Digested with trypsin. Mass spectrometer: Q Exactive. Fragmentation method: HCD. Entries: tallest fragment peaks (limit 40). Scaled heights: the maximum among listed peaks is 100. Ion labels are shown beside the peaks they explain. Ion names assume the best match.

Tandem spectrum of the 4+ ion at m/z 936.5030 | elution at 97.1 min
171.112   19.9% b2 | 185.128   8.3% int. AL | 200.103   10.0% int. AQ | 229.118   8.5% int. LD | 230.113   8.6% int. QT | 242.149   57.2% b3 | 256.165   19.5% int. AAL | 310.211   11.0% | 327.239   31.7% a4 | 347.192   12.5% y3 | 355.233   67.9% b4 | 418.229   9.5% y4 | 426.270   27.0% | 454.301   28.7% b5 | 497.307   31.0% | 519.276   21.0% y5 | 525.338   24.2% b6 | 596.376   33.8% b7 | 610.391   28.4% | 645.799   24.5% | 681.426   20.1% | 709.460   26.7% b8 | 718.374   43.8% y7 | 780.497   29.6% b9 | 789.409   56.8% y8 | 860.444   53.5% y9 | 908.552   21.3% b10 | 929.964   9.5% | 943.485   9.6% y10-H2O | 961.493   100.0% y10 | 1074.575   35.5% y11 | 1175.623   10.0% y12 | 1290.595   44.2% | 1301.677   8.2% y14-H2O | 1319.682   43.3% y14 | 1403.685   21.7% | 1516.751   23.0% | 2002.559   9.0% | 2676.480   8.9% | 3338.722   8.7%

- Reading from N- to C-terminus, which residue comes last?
  Lysine, symbol K.

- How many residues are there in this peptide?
  Number of residues: 38.

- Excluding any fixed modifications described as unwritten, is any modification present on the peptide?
  No, there is none to report.

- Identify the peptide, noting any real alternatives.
  VAALVAALAQPPLHTLDQDASDLLGSTLTAAAQTAAEK (prob. 0.99)